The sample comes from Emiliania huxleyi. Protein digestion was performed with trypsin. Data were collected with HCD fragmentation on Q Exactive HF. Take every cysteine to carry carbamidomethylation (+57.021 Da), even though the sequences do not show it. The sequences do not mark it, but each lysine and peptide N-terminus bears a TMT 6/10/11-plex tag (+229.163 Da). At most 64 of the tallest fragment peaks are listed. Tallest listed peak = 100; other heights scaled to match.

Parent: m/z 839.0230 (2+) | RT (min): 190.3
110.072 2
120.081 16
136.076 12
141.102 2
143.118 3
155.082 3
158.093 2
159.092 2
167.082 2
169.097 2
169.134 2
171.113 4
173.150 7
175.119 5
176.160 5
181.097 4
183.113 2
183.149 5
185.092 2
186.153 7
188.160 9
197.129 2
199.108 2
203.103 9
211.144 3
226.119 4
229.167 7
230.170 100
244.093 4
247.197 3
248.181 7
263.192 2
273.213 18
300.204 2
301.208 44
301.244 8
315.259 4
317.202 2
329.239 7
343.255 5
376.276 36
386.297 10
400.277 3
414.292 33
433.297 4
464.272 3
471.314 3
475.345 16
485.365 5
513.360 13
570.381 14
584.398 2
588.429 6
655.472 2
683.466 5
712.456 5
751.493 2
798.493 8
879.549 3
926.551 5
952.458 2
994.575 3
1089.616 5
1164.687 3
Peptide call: ALVGIDQYIVK
Assignment confidence: confident
PTMs: only the fixed ones | Calculated mass: 1676.0278 Da | Precursor error: +2.2 ppm | Share of listed intensity explained: 68% | Neutral mass: 1676.031 Da | Residues the ladder does not order: none
Marked peaks: {"230.170": "whole tag", "301.208": "b1", "376.276": "y1", "414.292": "b2", "273.213": "a1", "475.345": "y2", "570.381": "b4", "513.360": "b3", "136.076": "Imm-Y", "386.297": "a2", "798.493": "b6", "588.429": "y3", "683.466": "b5", "926.551": "b7", "485.365": "a3", "1089.616": "b8", "244.093": "int DQ", "171.113": "int GI", "879.549": "y5", "994.575": "y6", "143.118": "int GI-CO", "1164.687": "y8", "655.472": "a5", "751.493": "y4"}